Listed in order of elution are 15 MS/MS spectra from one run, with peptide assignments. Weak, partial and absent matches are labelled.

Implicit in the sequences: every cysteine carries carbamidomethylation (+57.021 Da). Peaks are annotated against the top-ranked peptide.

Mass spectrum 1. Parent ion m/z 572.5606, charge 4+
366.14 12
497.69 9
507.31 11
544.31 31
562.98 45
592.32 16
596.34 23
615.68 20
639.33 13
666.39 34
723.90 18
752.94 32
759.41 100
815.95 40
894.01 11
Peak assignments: 666.39 y(12)++ | 723.90 y(13)++ | 759.41 y(14)++ | 815.95 y(15)++ | 544.31 y(15)+++ | 894.01 y(17)++ | 596.34 y(17)+++
Match: EGQSVGVIADGIDKN[Ammonia-loss]GKPHKVR, 0.30 or something else, 0.70
Precursor neutral mass: 2286.213 Da

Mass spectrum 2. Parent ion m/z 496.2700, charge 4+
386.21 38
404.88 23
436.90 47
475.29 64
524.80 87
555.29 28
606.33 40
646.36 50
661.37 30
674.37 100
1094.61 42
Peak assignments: 475.29 y(4) | 524.80 y(9)++ | 606.33 y(10)++ | 436.90 y(11)+++ | 674.37 b(5) | 386.21 b(6)++
Match: YRPKEPYTGK[Methyl]CLLNTK, 0.35 or something else, 0.65
Precursor neutral mass: 1981.051 Da

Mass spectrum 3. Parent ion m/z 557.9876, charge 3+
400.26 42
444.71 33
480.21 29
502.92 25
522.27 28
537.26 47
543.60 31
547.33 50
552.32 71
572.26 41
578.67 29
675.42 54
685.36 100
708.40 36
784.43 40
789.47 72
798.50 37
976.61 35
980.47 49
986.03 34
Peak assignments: 400.26 y(3) | 547.33 y(4) | 675.42 y(5) | 789.47 y(6) | 708.40 y(12)++ | 572.26 b(5) | 685.36 b(6) | 784.43 b(7) | 552.32 p-NH3+++
Match: KQEEGIVVNKFK[Formyl]PK, 0.80 or KQEEGIVVNKFKPK[Formyl], 0.05 or something else, 0.15
Too few site-determining ions to place the modification firmly.
Precursor neutral mass: 1670.941 Da

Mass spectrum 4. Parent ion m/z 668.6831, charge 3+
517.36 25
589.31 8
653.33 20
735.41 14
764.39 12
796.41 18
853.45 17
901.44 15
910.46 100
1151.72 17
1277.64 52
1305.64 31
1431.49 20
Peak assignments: 735.41 y(6) | 1305.64 y(12) | 653.33 y(12)++ | 796.41 y(15)++ | 910.46 y(17)++ | 901.44 y(17)-H2O++
Match: ALDLASKPEGTGT[Formyl]PTKDFK, 0.10 or ALDLASKPEGT[Formyl]GTPTKDFK, 0.10 or ALDLAS[Formyl]KPEGTGTPTKDFK, 0.10 or something else, 0.70
Too few site-determining ions to place the modification firmly.
Precursor neutral mass: 2003.027 Da

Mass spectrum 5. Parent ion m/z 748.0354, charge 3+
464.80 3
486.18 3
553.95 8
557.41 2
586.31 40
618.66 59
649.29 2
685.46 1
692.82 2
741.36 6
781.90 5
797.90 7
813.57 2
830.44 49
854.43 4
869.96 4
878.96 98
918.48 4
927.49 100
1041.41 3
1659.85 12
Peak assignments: 557.41 y(5) | 685.46 y(6) | 813.57 y(7) | 464.80 y(8)++ | 781.90 y(16)++ | 1659.85 y(17) | 830.44 y(17)++ | 878.96 y(18)++ | 927.49 y(19)++ | 486.18 b(5) | 869.96 y(18)-H2O++ | 918.48 y(19)-H2O++
Match: GESDPPPSSSGSGGDDKQIALLK, 0.90
Formula: C93H152N26O38; Mass error: +3.7 ppm; Share of listed intensity explained: 68%; Precursor neutral mass: 2241.084 Da

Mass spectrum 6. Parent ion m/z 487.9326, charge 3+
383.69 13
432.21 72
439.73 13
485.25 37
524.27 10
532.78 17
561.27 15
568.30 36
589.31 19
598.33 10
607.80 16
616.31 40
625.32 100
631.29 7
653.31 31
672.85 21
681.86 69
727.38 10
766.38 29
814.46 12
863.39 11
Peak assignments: 766.38 y(7) | 383.69 y(7)++ | 532.78 y(10)++ | 568.30 y(11)++ | 625.32 y(12)++ | 681.86 y(13)++ | 863.39 y(8)-NH3 | 432.21 y(8)-NH3++ | 524.27 y(10)-NH3++ | 616.31 y(12)-H2O++ | 672.85 y(13)-H2O++
Match: VINALANPIDGRGK with an aluminium ion in place of three protons (+23.958 Da); the site is not settled, 0.40 or something else, 0.60
Precursor neutral mass: 1460.776 Da

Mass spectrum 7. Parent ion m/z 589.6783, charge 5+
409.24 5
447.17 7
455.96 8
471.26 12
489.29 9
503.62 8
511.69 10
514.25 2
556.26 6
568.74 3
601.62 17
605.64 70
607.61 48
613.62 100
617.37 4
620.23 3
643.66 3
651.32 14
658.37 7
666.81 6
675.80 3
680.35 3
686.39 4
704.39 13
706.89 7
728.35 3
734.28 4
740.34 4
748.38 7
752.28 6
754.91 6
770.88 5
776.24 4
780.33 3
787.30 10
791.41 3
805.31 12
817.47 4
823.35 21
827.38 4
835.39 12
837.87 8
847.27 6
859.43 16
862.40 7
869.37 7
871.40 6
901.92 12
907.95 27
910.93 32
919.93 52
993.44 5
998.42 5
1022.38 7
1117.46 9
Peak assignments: 617.37 y(5) | 704.39 y(6) | 817.47 y(7) | 409.24 y(7)++ | 871.40 y(16)++ | 919.93 y(17)++ | 613.62 y(17)+++ | 651.32 y(18)+++ | 752.28 b(8) | 993.44 b(11) | 862.40 b(26)+++ | 471.26 y(4)-H2O | 686.39 y(6)-H2O | 827.38 y(15)-NH3++ | 910.93 y(17)-H2O++ | 620.23 b(7)-H2O | 734.28 b(8)-H2O | 805.31 b(9)-H2O
Match: GGSTGYDNAVALPAGGRGDEEELSKENVK, carrying an aluminium ion in place of three protons (+23.958 Da) at an undetermined site, 0.40 or something else, 0.60
Precursor neutral mass: 2943.355 Da

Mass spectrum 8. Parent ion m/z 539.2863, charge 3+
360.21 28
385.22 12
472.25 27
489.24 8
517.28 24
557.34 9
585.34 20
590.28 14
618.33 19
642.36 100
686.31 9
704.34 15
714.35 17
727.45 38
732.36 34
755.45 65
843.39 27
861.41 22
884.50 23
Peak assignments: 517.28 y(4) | 618.33 y(5) | 732.36 y(6) | 861.41 y(7) | 385.22 b(3) | 472.25 b(4) | 585.34 b(5) | 642.36 b(6) | 755.45 b(7) | 884.50 b(8) | 714.35 y(6)-H2O | 843.39 y(7)-H2O | 727.45 a(7)
Match: RLDSIGLENTEANR[Dimethyl], 0.75 or something else, 0.25
Precursor neutral mass: 1614.837 Da

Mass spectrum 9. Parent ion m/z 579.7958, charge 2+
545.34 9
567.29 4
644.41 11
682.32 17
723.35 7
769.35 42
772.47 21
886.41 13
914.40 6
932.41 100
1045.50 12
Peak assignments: 567.29 y(5) | 682.32 y(6) | 769.35 y(7) | 932.41 y(8) | 1045.50 y(9) | 914.40 y(8)-H2O
Match: LLYSS[Formyl]AFSSR, 0.80 or something else, 0.20
Precursor neutral mass: 1157.577 Da

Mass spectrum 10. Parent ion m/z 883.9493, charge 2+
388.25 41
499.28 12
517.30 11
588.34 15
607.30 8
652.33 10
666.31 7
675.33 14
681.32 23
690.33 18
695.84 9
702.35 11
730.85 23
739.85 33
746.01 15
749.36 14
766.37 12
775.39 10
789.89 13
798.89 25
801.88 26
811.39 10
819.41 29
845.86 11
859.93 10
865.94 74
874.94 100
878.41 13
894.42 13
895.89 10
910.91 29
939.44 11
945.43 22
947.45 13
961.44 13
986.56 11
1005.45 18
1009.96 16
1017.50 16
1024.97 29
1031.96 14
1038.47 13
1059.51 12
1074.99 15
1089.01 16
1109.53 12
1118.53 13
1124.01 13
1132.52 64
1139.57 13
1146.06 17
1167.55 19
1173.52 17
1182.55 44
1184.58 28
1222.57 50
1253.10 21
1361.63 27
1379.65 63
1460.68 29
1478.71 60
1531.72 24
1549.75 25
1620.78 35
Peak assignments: 388.25 y(4) | 517.30 y(5) | 588.34 y(6) | 986.56 y(9) | 749.36 y(14)++ | 798.89 y(15)++ | 666.31 b(7) | 894.42 b(9) | 1379.65 b(13) | 690.33 b(13)++ | 1478.71 b(14) | 739.85 b(14)++ | 1549.75 b(15) | 775.39 b(15)++ | 1620.78 b(16) | 499.28 y(5)-H2O | 1222.57 y(11)-H2O | 789.89 y(15)-H2O++ | 1005.45 b(10)-H2O | 1361.63 b(13)-H2O | 681.32 b(13)-H2O++ | 1460.68 b(14)-H2O | 730.85 b(14)-H2O++ | 1531.72 b(15)-H2O | 766.37 b(15)-H2O++ | 801.88 b(16)-H2O++ | 874.94 p-H2O++
Match: GLVASVDDLERAEVAAK and an aluminium ion in place of three protons (+23.958 Da), position not fixed by the fragments, 0.90
Precursor neutral mass: 1765.884 Da

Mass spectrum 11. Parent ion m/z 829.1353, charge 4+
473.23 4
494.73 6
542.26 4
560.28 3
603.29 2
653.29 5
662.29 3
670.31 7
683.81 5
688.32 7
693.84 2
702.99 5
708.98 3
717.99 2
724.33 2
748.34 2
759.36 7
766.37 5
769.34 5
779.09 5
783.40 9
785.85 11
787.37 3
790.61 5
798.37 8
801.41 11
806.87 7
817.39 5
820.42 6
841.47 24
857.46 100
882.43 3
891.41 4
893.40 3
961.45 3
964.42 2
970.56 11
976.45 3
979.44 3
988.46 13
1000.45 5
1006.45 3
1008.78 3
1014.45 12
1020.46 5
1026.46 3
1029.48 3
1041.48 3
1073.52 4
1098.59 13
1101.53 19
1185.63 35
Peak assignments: 693.84 y(11)++ | 893.40 y(14)++ | 979.44 y(16)++ | 653.29 y(16)+++ | 560.28 b(5) | 1101.53 b(10) | 964.42 b(18)++ | 1006.45 y(8)-NH3 | 542.26 b(5)-H2O | 882.43 b(8)-H2O | 670.31 b(13)-NH3++
Match: LPDSFRPSSNPGTGDFEVTYVDDTM[Oxidation]RITR + an aluminium ion in place of three protons (+23.958 Da) (site open), 0.40 or something else, 0.60
Precursor neutral mass: 3312.512 Da

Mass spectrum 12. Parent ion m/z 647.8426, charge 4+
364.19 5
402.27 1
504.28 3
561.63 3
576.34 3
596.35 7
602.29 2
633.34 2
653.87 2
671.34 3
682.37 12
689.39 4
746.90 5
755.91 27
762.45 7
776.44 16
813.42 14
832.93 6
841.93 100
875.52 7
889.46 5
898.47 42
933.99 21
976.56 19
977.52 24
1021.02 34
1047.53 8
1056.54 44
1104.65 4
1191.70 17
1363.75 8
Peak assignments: 576.34 y(4) | 776.44 y(6) | 875.52 y(7) | 976.56 y(8) | 1104.65 y(9) | 1191.70 y(10) | 596.35 y(10)++ | 653.87 y(11)++ | 1363.75 y(12) | 682.37 y(12)++ | 755.91 y(13)++ | 504.28 y(13)+++ | 813.42 y(14)++ | 841.93 y(15)++ | 561.63 y(15)+++ | 898.47 y(16)++ | 933.99 y(17)++ | 977.52 y(18)++ | 1021.02 y(19)++ | 1056.54 y(20)++ | 364.19 b(3) | 746.90 y(13)-H2O++ | 832.93 y(15)-H2O++ | 889.46 y(16)-H2O++ | 1047.53 y(20)-H2O++
Match: LYSIASSAIGDFGDSKTVSLCVK[Methyl]R, 0.80 or LYSIASSAIGDFGDSKTVSLCVKR[Methyl], 0.05 or something else, 0.15
Too few site-determining ions to place the modification firmly.
Precursor neutral mass: 2587.341 Da

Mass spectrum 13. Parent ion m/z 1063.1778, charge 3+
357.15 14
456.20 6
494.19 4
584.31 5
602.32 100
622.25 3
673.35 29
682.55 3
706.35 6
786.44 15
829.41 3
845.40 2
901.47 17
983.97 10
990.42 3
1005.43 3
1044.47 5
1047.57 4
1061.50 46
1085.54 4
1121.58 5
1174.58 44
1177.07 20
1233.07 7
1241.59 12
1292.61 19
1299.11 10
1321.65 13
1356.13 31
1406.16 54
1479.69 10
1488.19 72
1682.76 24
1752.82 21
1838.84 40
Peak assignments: 602.32 y(6) | 673.35 y(7) | 786.44 y(8) | 901.47 y(9) | 1061.50 y(10) | 1174.58 y(11) | 1321.65 y(12) | 1682.76 y(15) | 1838.84 y(17) | 983.97 y(18)++ | 1177.07 y(22)++ | 1241.59 y(23)++ | 1299.11 y(24)++ | 1356.13 y(25)++ | 1488.19 y(27)++ | 706.35 b(6) | 1752.82 b(16) | 584.31 y(6)-H2O | 1044.47 y(10)-NH3 | 1233.07 y(23)-NH3++ | 1479.69 y(27)-NH3++ | 494.19 int(YTND)
Match: LVYTNDQ[Deamidated]GETVKGVCSNFLCDLAPGSDVK, 0.65 or LVYTNDQGETVKGVCSNFLCDLAPGSDVK at M+1, 0.30
The extra dalton could be deamidation or an isotope peak.
Precursor neutral mass: 3186.512 Da

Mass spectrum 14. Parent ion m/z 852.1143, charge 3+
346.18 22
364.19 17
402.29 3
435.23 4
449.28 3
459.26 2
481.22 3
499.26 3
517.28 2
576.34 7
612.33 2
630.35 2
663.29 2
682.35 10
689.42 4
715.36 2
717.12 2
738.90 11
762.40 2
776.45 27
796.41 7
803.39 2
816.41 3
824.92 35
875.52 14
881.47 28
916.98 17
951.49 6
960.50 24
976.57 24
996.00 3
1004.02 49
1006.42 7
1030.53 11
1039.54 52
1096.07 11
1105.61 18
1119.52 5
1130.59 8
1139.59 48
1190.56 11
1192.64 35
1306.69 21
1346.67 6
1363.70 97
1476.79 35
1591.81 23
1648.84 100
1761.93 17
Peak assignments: 576.34 y(4) | 689.42 y(5) | 776.45 y(6) | 875.52 y(7) | 976.57 y(8) | 1105.61 y(9) | 1192.64 y(10) | 1306.69 y(11) | 1363.70 y(12) | 682.35 y(12)++ | 1476.79 y(13) | 738.90 y(13)++ | 1591.81 y(14) | 796.41 y(14)++ | 1648.84 y(15) | 824.92 y(15)++ | 1761.93 y(16) | 881.47 y(16)++ | 916.98 y(17)++ | 960.50 y(18)++ | 1004.02 y(19)++ | 1039.54 y(20)++ | 1096.07 y(21)++ | 1139.59 y(22)++ | 364.19 b(3) | 1346.67 y(12)-NH3 | 816.41 y(15)-NH3++ | 951.49 y(18)-H2O++ | 1030.53 y(20)-H2O++ | 1130.59 y(22)-H2O++ | 346.18 b(3)-H2O | 459.26 b(4)-H2O | 435.23 int(YSIA)
Match: LYSIASSALGDLGNSETVSLCVK[Methyl]R, 0.80 or LYSIASSALGDLGNSETVSLCVKR[Methyl], 0.05
Too few site-determining ions to place the modification firmly.
Precursor neutral mass: 2553.321 Da

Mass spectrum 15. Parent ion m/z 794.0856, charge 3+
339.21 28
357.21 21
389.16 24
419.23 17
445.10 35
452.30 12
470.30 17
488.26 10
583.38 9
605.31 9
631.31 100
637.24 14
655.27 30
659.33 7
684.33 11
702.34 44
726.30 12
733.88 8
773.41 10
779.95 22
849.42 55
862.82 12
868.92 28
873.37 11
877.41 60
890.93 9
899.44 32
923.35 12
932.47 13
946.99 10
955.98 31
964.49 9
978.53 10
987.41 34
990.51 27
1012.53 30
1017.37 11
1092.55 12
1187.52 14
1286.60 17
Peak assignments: 419.23 y(4) | 631.31 y(6) | 702.34 y(7) | 849.42 y(8) | 1187.52 y(11) | 1286.60 y(12) | 899.44 y(17)++ | 955.98 y(18)++ | 1012.53 y(19)++ | 357.21 b(4) | 470.30 b(5) | 583.38 b(6) | 684.33 y(7)-H2O | 733.88 y(14)-H2O++ | 890.93 y(17)-NH3++ | 946.99 y(18)-H2O++ | 452.30 b(5)-H2O
Match: GVSLLLPTDVVVADKFAPDANSK with an aluminium ion in place of three protons (+23.958 Da) (unlocalised), 0.40 or something else, 0.60
Precursor neutral mass: 2379.235 Da

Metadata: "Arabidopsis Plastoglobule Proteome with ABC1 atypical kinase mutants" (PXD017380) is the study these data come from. Organism(s): Arabidopsis thaliana. Experimental condition: strain: Col-0; time: 2.5 weeks growth; medium: soil, 16 hour photoperiod. The digesting enzyme was trypsin. Data were collected on Q Exactive.